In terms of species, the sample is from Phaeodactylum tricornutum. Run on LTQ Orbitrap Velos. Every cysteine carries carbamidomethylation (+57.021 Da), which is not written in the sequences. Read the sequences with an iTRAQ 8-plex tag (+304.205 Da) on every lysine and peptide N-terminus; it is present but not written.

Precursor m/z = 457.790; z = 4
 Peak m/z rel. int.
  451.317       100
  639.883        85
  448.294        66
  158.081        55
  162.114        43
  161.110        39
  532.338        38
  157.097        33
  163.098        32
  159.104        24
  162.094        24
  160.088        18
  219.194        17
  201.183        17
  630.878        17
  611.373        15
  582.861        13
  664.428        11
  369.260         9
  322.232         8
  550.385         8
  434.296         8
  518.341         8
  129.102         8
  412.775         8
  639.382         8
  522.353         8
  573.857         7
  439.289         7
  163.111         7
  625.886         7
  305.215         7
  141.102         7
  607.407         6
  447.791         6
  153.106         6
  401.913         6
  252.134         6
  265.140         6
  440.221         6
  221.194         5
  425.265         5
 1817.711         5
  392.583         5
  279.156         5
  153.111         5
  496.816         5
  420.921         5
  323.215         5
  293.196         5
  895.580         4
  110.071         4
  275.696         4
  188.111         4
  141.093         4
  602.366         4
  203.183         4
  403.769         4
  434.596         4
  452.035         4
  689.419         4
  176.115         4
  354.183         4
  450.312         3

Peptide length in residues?
Residues: 10.

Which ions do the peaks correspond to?
* 129.102 = int GV-28
* 157.097 = int GV
* 275.696 = y2(2+)
* 305.215 = intact tag
* 369.260 = b1(2+)
* 403.769 = b2-18(2+)
* 412.775 = b2(2+)
* 439.289 = b3-18(2+)
* 448.294 = b3(2+)
* 451.317 = y1
* 496.816 = b4(2+)
* 532.338 = b5(2+)
* 550.385 = y2
* 573.857 = b6-18(2+)
* 582.861 = b6(2+)
* 602.366 = b7-18(2+)
* 607.407 = y3
* 611.373 = b7(2+)
* 630.878 = b8-18(2+)
* 639.883 = b8(2+)
* 664.428 = y4
* 689.419 = b9(2+)
* 895.580 = b3

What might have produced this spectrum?
KSAPATGGVK
P(correct): 99%